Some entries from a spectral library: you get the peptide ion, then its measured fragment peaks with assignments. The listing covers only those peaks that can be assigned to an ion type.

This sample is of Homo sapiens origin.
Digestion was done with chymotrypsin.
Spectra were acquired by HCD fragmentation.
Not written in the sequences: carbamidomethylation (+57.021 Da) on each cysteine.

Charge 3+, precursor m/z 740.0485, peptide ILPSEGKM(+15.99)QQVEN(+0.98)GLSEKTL
-----
<peak mz="157.098" i="6.1"/> <internal PS-CO>
<peak mz="185.093" i="9.0"/> <internal PS>
<peak mz="199.181" i="69.8"/> <a2>
<peak mz="215.140" i="4.9"/> <y2-H2O>
<peak mz="227.176" i="29.6"/> <b2>
<peak mz="233.150" i="13.3"/> <y2>
<peak mz="296.125" i="5.6"/> <internal PSE-H2O>
<peak mz="314.136" i="6.2"/> <internal PSE>
<peak mz="361.246" i="11.3"/> <y3>
<peak mz="487.245" i="12.6"/> <y9-H2O++>
<peak mz="490.289" i="5.3"/> <y4>
<peak mz="499.253" i="7.5"/> <internal PSEGK>
<peak mz="577.321" i="11.1"/> <y5>
<peak mz="664.661" i="76.3"/> <y18+++>
<peak mz="747.428" i="32.7"/> <y7>
<peak mz="839.921" i="12.3"/> <y15++>
<peak mz="862.455" i="41.2"/> <y8>
<peak mz="904.441" i="11.4"/> <y16++>
<peak mz="915.961" i="5.5"/> <y17-CH4SO++>
<peak mz="938.955" i="4.9"/> <y17-H2O++>
<peak mz="947.960" i="27.3"/> <y17++>
<peak mz="964.488" i="28.2"/> <y18-CH4SO++>
<peak mz="973.486" i="12.5"/> <y9-H2O>
<peak mz="987.482" i="14.1"/> <y18-H2O++>
<peak mz="991.498" i="34.1"/> <y9>
<peak mz="996.487" i="100.0"/> <y18++>
<peak mz="1090.567" i="14.3"/> <y10>
-----
How sure: very high